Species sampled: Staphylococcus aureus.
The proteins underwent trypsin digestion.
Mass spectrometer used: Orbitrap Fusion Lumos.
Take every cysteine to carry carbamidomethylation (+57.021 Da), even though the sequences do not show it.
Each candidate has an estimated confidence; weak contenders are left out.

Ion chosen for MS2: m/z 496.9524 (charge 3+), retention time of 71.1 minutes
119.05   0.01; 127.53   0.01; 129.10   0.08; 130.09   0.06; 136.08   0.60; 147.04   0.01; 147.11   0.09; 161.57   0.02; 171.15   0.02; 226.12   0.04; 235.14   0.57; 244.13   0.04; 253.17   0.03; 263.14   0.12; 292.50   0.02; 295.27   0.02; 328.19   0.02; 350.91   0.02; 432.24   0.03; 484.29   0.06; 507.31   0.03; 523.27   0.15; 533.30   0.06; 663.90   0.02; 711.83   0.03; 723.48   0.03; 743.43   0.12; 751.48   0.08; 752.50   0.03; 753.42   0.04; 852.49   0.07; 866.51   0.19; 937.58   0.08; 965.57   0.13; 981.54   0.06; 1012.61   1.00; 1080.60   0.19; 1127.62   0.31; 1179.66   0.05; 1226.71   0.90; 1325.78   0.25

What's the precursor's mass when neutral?
Take the m/z, subtract 1.00728, multiply what remains by 3, and you get 1487.835 Da.

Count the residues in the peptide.
The peptide has 13 residues.

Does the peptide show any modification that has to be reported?
Negative.

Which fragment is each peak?
147.11 -> y1 | 432.24 -> y4 | 533.30 -> y5 | 743.43 -> y7 | 1012.61 -> y9 | 1127.62 -> y10 | 1226.71 -> y11 | 1325.78 -> y12 | 263.14 -> b2 | 129.10 -> y1-18 | 130.09 -> y1-17 | 244.13 -> y2-18 | 235.14 -> a2 | 484.29 -> internal VDLR | 136.08 -> imm(Y)

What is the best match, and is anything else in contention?
YVVDLRPLTGLDK
Match probability: 0.99
Also possible: -

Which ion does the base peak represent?
At m/z 1012.61: y9, corresponding to the last 9 residues (LRPLTGLDK), charge 1+.

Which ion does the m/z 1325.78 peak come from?
The signal at m/z 1325.78 corresponds to y12, namely the last 12 residues (VVDLRPLTGLDK), charge 1+.

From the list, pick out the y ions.
y1, y4, y5, y7, y9, y10, y11 and y12.

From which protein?
Nucleotide-binding protein SAV0765 (SAV0765, P67108), residues 206 to 218.